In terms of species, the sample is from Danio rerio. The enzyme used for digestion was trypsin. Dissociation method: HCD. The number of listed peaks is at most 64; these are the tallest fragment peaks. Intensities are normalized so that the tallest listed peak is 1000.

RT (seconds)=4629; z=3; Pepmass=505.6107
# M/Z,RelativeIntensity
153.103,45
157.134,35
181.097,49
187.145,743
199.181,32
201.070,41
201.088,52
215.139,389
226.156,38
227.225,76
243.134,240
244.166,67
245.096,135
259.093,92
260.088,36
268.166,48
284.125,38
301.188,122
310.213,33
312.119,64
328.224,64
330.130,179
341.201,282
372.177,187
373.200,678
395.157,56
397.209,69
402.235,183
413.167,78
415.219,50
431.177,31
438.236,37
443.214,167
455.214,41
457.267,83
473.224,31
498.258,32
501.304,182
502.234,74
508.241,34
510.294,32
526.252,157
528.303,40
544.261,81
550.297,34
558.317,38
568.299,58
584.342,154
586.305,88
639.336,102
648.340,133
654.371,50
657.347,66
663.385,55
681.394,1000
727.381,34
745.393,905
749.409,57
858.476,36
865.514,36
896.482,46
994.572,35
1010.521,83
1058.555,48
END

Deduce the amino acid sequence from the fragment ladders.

With m/z 505.6107 and charge 3+, the precursor has a neutral mass of 1513.810 Da.

Beginning at water plus a proton (19.018), read the y ions from the C-terminus:
y2 244.166: +225.148 = a gap that could be K + P
y3 301.188: +57.022 = G
y4 402.235: +101.047 = T
y5 501.304: +99.069 = V
y6 648.340: +147.036 = M(+15.99)
y7 745.393: +97.053 = P
y8 858.476: +113.083 = L/I
y10 1058.555: +200.079 = a gap that could be A + E, or C + P
What is left from the last y ion to MH+: 456.26 = a stretch that the mass alone does not identify

From a start of one proton (1.007), the b ions read from the N-terminal end:
b2 215.139: +214.132 = a gap that could be L/I + T
b3 328.224: +113.085 = L/I
b4 457.267: +129.043 = E
b5 586.305: +129.038 = E
b6 657.347: +71.042 = A

That gives <214.132>LEEALPM[+15.9949]VTG<225.148>; these steps do not settle the rest. I and L are not distinguished.

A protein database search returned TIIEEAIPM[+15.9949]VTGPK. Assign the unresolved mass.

214.132: TI, 214.132 by calculation
225.148: PK, 225.148 by calculation
Peptide mass: 1513.806 Da (calculated).

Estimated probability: 0.99
Identified fragments:
- 187.145: a2
- 201.088: int EA
- 215.139: b2
- 226.156: y2-H2O
- 243.134: int IE
- 244.166: y2
- 245.096: int PM[+15.9949]
- 259.093: int EE
- 301.188: y3
- 310.213: b3-H2O
- 312.119: int EEA-H2O
- 328.224: b3
- 330.130: int EEA
- 341.201: y7-CH4SO++
- 372.177: int IEE
- 373.200: y7++
- 402.235: y4
- 443.214: int IEEA
- 457.267: b4
- 501.304: y5
- 502.234: int PM[+15.9949]VTG
- 558.317: a5
- 568.299: b5-H2O
- 584.342: y6-CH4SO
- 586.305: b5
- 639.336: b6-H2O
- 648.340: y6
- 657.347: b6
- 681.394: y7-CH4SO
- 727.381: y7-H2O
- 745.393: y7
- 858.476: y8
- 865.514: y9-CH4SO
- 1058.555: y10